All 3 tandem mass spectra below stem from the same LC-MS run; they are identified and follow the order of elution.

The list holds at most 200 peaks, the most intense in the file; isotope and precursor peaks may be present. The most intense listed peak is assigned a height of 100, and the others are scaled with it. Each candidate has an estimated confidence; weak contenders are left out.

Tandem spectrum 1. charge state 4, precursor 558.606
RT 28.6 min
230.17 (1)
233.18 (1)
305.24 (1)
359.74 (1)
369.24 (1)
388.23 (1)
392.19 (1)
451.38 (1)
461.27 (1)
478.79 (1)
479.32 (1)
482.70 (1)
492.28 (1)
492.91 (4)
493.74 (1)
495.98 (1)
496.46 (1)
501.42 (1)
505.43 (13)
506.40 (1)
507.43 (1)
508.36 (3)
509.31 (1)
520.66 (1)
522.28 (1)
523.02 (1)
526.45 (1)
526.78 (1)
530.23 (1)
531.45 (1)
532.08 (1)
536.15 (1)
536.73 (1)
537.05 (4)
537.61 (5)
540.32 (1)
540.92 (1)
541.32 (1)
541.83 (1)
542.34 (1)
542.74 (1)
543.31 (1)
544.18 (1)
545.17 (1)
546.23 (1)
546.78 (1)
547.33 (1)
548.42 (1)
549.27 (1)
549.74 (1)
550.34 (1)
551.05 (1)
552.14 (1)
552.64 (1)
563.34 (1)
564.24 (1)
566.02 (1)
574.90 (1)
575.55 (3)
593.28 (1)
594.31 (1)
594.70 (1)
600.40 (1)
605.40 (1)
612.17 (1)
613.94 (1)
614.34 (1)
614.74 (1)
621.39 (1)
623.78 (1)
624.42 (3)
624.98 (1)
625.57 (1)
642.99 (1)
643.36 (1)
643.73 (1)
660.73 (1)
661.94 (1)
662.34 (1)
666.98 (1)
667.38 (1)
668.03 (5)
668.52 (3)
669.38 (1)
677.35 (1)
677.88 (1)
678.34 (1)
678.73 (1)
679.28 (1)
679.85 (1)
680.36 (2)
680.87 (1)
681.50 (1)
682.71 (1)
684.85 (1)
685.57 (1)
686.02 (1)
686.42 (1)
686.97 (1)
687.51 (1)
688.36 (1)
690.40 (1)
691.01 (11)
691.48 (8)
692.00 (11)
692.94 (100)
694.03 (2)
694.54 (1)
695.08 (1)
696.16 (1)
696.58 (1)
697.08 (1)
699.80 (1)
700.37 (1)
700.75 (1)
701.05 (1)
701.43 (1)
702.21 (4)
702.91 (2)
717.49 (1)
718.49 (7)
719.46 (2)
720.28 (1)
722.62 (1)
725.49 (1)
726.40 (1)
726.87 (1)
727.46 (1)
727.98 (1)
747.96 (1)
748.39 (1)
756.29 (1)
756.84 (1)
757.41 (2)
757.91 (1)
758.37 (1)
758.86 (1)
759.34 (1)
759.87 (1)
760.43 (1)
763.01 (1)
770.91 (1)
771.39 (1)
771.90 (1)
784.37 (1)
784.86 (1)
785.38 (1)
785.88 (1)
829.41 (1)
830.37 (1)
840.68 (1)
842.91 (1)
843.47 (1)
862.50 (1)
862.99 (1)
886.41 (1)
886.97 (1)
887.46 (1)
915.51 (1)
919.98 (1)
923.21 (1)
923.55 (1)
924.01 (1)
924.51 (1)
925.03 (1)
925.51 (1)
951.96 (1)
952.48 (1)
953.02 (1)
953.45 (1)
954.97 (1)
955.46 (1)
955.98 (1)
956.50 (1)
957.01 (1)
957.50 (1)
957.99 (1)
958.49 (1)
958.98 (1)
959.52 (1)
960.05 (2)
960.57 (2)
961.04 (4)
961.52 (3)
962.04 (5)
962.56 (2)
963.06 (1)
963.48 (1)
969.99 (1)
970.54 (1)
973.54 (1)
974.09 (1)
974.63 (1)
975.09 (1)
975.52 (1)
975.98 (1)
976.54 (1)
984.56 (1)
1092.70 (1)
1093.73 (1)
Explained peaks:
  508.36 y2 +GK[TMTpro]
  718.49 y4 +PI
  624.42 y6++ +PK[TMTpro]
  492.91 b3++ +[TMTpro]-SC[Carbamidomethyl]K[TMTpro]
  505.43 b5+++ +PK[TMTpro]
  509.31 y2 13C
  719.46 y4 13C
Ranking:
- [TMTpro]-SC[Carbamidomethyl]K[TMTpro]PK[TMTpro]PIGK[TMTpro] - very likely
Order not fixed by the main ion series: S1-K3, P4-K5, P6-I7, G8-K9

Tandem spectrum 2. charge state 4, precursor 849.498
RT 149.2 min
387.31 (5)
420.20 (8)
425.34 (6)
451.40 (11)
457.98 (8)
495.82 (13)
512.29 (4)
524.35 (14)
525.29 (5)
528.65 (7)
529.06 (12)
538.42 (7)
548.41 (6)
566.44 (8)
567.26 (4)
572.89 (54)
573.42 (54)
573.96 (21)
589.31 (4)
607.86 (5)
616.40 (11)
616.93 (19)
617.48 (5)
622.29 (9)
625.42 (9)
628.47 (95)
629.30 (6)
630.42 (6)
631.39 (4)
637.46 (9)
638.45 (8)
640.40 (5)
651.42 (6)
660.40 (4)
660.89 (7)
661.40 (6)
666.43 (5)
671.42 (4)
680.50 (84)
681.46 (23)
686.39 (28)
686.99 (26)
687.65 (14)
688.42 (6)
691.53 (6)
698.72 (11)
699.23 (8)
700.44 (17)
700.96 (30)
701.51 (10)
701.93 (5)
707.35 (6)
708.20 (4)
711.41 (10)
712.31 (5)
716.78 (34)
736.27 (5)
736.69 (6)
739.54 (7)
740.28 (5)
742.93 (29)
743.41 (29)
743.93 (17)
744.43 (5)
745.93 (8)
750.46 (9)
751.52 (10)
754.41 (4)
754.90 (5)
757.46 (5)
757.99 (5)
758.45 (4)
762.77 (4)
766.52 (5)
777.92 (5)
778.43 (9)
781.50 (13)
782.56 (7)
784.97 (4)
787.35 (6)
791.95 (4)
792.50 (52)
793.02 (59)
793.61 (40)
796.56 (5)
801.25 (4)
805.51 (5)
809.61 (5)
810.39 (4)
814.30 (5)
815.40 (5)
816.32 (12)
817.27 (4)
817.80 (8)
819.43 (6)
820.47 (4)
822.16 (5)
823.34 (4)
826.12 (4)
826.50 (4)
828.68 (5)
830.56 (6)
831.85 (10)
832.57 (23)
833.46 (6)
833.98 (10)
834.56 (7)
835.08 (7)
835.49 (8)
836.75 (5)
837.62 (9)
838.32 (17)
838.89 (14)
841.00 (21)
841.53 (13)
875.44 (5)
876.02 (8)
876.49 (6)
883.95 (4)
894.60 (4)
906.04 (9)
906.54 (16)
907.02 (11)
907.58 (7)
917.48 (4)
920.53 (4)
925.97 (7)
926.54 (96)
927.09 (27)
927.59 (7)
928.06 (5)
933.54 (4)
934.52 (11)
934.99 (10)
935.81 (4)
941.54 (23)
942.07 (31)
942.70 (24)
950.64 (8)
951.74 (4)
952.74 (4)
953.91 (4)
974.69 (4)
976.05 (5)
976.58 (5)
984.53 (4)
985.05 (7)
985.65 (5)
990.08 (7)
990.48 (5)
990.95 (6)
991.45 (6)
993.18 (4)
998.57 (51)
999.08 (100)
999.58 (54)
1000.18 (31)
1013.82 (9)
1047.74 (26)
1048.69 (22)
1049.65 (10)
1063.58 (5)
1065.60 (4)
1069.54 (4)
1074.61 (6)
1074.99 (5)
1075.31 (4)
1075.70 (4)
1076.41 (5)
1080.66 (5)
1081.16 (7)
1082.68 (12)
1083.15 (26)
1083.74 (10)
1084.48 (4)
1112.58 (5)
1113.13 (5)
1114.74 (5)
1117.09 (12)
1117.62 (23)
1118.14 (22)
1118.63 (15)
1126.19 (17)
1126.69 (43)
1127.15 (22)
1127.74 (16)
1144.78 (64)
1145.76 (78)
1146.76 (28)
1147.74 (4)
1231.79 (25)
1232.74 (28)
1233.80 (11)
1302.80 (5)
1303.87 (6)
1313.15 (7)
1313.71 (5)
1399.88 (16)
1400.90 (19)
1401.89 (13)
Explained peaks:
  425.34 y3 +LHR
  524.35 y4 +V
  637.46 y5 +L
  750.46 y6 +L
  837.62 y7 +S
  950.64 y8 +L
  1047.74 y9 +P
  1144.78 y10 +P
  572.89 y10++
  1231.79 y11 +S
  1302.80 y12 +A
  1399.88 y13 +P
  700.44 y13++
  793.02 y15++ +AN
  420.20 b1 +[TMTpro]-D
  640.40 b3 +YG
  711.41 b4 +A
  686.39 b7++ +LK[TMTpro]D
  742.93 b8++ +I
  792.50 b9++ +V
  906.04 b11++ +IN
  941.54 b12++ +A
  998.57 b13++ +N
  1082.68 b15++ +PA
  1126.19 b16++ +S
  622.29 b3-H2O
  525.29 y4 13C
  712.31 b4 13C
  951.74 y8 13C
  1048.69 y9 13C
Ranking:
- [TMTpro]-DYGALK[TMTpro]DIVINANPASPPLSLLVLHR - near certain
Order not fixed by the main ion series: Y2-G3, L5-D7, I10-N11, L24-R26

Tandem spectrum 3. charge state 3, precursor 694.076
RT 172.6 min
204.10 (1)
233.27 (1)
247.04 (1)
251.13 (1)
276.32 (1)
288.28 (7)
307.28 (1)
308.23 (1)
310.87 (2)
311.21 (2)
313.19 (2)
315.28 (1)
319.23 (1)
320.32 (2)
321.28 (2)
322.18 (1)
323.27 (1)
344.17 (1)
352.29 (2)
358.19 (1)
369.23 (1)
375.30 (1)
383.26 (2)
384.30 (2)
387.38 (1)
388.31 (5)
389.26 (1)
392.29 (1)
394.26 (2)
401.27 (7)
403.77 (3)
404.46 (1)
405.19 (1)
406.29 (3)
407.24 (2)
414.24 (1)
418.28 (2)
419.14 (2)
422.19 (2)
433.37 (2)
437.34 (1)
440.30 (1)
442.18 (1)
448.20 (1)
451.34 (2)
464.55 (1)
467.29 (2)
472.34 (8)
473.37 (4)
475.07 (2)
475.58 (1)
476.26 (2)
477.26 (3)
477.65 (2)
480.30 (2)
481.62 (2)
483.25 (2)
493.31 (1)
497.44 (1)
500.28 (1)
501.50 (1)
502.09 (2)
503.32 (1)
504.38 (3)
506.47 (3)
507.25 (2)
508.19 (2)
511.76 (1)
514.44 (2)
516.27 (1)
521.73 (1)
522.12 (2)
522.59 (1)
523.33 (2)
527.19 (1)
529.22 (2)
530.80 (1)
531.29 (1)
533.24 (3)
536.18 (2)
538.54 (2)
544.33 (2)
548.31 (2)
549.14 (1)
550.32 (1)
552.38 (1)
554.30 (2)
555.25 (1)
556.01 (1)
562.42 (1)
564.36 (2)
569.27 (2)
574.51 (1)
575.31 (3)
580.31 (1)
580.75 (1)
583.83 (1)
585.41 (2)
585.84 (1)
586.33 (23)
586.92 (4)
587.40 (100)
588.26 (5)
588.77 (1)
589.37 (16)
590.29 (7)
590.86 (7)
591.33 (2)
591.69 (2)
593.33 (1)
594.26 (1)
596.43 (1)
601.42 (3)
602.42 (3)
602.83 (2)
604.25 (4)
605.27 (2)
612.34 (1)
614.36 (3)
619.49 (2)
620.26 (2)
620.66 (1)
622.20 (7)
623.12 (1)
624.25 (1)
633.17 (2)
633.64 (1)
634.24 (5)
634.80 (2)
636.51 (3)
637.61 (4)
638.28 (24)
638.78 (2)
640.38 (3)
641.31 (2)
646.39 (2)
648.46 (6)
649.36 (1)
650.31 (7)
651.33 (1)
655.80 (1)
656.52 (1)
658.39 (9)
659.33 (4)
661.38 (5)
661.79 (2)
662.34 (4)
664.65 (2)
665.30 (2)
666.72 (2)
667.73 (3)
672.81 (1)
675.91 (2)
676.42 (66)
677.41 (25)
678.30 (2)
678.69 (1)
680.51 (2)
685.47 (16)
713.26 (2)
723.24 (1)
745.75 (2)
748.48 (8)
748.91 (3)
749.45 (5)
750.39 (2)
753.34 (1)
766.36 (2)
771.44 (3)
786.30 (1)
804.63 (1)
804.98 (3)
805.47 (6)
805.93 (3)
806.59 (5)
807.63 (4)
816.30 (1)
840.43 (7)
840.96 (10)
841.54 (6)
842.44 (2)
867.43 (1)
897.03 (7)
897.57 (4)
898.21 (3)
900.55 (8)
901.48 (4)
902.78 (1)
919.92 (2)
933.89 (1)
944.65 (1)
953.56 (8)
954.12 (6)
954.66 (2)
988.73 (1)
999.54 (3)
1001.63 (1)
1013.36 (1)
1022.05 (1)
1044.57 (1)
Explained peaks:
  288.28 y2 +IR
  401.27 y3 +L
  472.34 y4 +A
  585.41 y5 +L
  771.44 y7 +DA
  900.55 y8 +E
  999.54 y9 +V
  564.36 y10++ +Q
  638.28 y11++ +F
  636.51 b3 +[TMTpro]-AFI
  840.96 b13++
  901.48 y8 13C
Ranking:
- [TMTpro]-AFILGFQVEDALALIR - very likely
Order not fixed by the main ion series: A1-I3, L4-G5, D10-A11, I15-R16

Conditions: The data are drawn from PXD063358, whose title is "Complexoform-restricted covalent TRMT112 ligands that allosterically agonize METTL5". The specimen is from Homo sapiens. Sample conditions: strain: Ramos; material: cells; extract: streptavidin enrichment of probe-labelled proteins (protein-directed ABPP); method: TMT multiplex, MS3, Orbitrap; multiplexed conditions: DMSO or competitors FWG-1A, FWG-1B, FWG-2A, FWG-2B (50 µM, 3 h) followed by alkyne probes FWG-3A, FWG-3B, FWG-4A, FWG-4B (10 µM, 1 h); fraction: 01. The protease used was trypsin. Method used for fragmentation: CID. Fragment tolerance: 0.5 m/z.